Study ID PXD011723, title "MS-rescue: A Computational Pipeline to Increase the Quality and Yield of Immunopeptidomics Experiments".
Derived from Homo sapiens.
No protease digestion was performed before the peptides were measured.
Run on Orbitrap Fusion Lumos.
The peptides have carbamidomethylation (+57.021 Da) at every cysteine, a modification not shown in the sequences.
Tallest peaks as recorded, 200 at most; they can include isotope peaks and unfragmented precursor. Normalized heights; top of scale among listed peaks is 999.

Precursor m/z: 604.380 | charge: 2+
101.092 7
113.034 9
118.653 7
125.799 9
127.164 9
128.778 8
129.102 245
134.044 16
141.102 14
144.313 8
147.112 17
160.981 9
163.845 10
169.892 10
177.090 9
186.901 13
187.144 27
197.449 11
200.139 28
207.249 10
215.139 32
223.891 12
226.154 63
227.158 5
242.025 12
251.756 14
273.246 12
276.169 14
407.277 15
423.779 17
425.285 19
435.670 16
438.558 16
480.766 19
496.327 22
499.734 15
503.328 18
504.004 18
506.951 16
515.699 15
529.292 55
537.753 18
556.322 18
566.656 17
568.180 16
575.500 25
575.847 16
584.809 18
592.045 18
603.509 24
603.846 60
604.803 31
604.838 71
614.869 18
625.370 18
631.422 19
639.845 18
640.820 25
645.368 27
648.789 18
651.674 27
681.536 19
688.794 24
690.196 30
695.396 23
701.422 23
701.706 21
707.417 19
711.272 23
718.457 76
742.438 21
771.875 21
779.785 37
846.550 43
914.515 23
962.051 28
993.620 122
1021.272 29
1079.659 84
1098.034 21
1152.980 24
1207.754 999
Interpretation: TLFKSKISRK, probable, 90%
Mods: none; Theoretical neutral mass: 1206.7448 Da; Bond coverage: 6 of 9; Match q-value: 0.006; Protein match: Septin-9 (SEPTIN9, Q9UHD8); Location: 317-326; Protein's organism: Homo sapiens; Neutral mass: 1206.745 Da; Stretches of unproven order: T1-L2, I7-R9
Fragment ions:
* 129.102 = y1-H2O
* 147.112 = y1
* 187.144 = a2
* 215.139 = b2
* 423.779 = y7++
* 503.328 = y4
* 631.422 = y5
* 701.422 = y6-NH3
* 718.457 = y6
* 846.550 = y7
* 993.620 = y8
* 1207.754 = precursor